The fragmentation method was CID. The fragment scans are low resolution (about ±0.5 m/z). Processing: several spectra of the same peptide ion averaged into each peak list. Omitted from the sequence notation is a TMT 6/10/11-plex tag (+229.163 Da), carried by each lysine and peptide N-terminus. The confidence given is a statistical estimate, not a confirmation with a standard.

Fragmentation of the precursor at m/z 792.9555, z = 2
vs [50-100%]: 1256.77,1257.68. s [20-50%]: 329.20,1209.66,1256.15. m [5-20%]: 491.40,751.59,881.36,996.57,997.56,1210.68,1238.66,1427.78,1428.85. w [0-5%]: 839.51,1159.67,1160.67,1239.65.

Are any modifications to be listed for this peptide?
No reportable modification.

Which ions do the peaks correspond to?
y2 +DK	491.40
y4 +FL	751.59
y7 +GTS	996.57
y8 +Y	1159.67
y9 +P	1256.77
b1 +V	329.20
b9	1209.66
y9-H2O	1238.66
y7 13C	997.56
y8 13C	1160.67
b9 13C	1210.68
y9 13C	1257.68

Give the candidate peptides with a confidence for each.
VPYGTSFLDK [high, 99%]

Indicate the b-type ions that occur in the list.
b1 and b9.

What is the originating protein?
4-hydroxy-7-methoxy-3-oxo-3,4-dihydro-2H-1,4-benzoxazin-2-yl glucoside beta-D-glucosidase 1, chloroplastic (GLU1, P49235), residues 320 to 329.